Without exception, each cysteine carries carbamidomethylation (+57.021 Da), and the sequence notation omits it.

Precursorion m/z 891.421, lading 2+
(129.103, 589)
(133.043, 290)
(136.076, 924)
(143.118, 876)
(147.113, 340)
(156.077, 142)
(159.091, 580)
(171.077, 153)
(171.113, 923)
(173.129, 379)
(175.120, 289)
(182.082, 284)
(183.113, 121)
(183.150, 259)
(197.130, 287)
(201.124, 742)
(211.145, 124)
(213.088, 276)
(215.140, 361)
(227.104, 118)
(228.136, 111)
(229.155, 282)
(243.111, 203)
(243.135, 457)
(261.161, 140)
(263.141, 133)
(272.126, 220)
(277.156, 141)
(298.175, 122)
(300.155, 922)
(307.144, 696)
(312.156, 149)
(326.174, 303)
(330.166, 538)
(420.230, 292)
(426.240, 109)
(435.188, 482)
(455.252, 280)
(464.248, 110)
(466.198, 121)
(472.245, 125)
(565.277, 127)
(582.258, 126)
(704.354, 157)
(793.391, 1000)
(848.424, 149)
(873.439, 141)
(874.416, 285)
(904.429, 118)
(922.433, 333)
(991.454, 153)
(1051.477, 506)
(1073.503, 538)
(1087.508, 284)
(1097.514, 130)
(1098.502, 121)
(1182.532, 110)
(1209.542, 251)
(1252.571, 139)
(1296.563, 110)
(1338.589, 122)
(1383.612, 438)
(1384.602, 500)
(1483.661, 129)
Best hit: GIEVSNMEEPFEICK
Confidence: fairly confident
Alternative assignments: nothing close
PTMs: only the fixed ones
Molecular formula: C76H120N18O27S2
Calculated monoisotopic mass: 1780.8012 Da
Bond coverage: 9 of 14
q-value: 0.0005
From protein: Death domain-containing protein (NEMVEDRAFT_v1g237924, A7RFT1)
Protein's organism: Nematostella vectensis
Peak assignments: 147.11 (y1), 307.14 (y2), 420.23 (y3), 793.39 (y6), 922.43 (y7), 1051.48 (y8), 1296.56 (y10), 171.11 (b2), 300.16 (b3), 129.10 (y1-H2O), 904.43 (y7-H2O), 143.12 (a2), 133.04 (Imm-C(cam))

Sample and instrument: The sample was sourced from Nematostella vectensis. Conditions of this sample: material: whole polyps (3 females pooled); strain: North Carolina population; treatment: control (20 °C, normal conditions). The sample was digested using trypsin. Instrument = Q Exactive; fragmentation = HCD.